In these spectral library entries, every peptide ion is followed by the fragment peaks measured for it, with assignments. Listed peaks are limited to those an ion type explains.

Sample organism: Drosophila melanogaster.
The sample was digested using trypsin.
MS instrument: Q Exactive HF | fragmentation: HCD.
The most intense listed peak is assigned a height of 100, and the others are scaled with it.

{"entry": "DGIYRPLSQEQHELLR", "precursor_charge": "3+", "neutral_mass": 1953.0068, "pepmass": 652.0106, "MZ": [136.076, 143.118, 171.113, 175.119, 286.139, 288.202, 334.198, 389.220, 389.714, 401.286, 518.274, 530.331, 605.305, 613.668, 613.997, 646.336, 667.388, 675.365, 744.904, 745.401, 753.416, 777.382, 778.417, 795.446, 815.436, 826.437, 833.905, 834.943, 884.450, 891.484, 902.471, 924.494, 1030.536, 1159.585, 1287.617], "rel": [30, 8, 25, 63, 29, 25, 52, 21, 31, 53, 8, 85, 21, 42, 54, 22, 100, 18, 12, 20, 9, 9, 22, 44, 10, 20, 8, 67, 11, 9, 11, 32, 24, 45, 31], "annotation": ["imm. Y", "internal-GI-CO", "internal-GI", "y1", "b3", "y2", "y5²⁺", "y6-H2O²⁺", "y6-NH3²⁺", "y3", "y8-NH3²⁺", "y4", "b5", "y15³⁺", "y15³⁺ isotope", "precursor-NH3³⁺", "y5", "y11²⁺", "y12-NH3²⁺", "y12-NH3²⁺ isotope", "y12²⁺", "b13²⁺", "y6-NH3", "y6", "b7", "y13-NH3²⁺", "b14²⁺", "y13²⁺", "b8-H2O", "y14²⁺", "b8", "y7", "b9", "b10", "b11"]}
Match confidence: very strong